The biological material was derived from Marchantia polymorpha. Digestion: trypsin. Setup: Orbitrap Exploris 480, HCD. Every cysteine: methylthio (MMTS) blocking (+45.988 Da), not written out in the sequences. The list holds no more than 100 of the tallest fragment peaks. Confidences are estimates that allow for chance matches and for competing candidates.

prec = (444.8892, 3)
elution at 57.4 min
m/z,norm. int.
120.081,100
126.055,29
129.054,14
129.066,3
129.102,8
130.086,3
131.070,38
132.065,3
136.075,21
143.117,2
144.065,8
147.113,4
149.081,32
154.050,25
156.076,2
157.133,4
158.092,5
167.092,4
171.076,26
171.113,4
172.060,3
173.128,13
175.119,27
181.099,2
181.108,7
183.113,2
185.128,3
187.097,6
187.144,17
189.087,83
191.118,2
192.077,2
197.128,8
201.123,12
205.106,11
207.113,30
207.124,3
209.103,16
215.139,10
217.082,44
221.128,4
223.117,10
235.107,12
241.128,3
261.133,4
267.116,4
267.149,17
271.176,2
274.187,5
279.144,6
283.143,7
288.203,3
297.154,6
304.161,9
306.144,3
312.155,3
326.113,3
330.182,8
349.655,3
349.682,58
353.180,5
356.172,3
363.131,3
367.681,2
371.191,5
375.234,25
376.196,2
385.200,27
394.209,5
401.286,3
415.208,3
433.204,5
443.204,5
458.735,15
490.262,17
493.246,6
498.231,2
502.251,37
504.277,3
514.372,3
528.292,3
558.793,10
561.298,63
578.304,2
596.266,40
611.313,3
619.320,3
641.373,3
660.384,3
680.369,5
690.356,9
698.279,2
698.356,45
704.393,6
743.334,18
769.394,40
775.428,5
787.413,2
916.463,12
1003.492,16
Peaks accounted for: 120.081 [F immonium], 189.087 [a(2)], 561.298 [y(5)], 349.682 [y(6)++], 698.356 [y(6)], 217.082 [b(2)], 769.394 [y(7)], 502.251 [y(9)++], 207.113 [internal SF-CO], 175.119 [y(1)], 385.200 [y(7)++], 375.234 [y(3)], 490.262 [y(4)], 209.103 [internal AH], 1003.492 [y(9)], 458.735 [y(8)++], 173.128 [internal IS-CO], 235.107 [internal SF], 916.463 [y(8)], 201.123 [internal IS], 558.793 [y(10)++], 181.108 [internal AH-CO], 493.246 [y(9)-H2O++], 158.092 [y(1)-NH3], 443.204 [internal SFAH], 312.155 [b(3)-H2O], 356.172 [internal FAH], 306.144 [internal SFA], 288.203 [y(2)], 271.176 [y(2)-NH3], 183.113 [internal IS-H2O], 376.196 [y(7)-H2O++]
ID: SEISFAHADSLR (99%)
Intensity explained: 59% | Bond coverage: 10 of 11 | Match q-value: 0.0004 | Termini: one end was not made by the enzyme | Residues the ladder does not order: S1-E2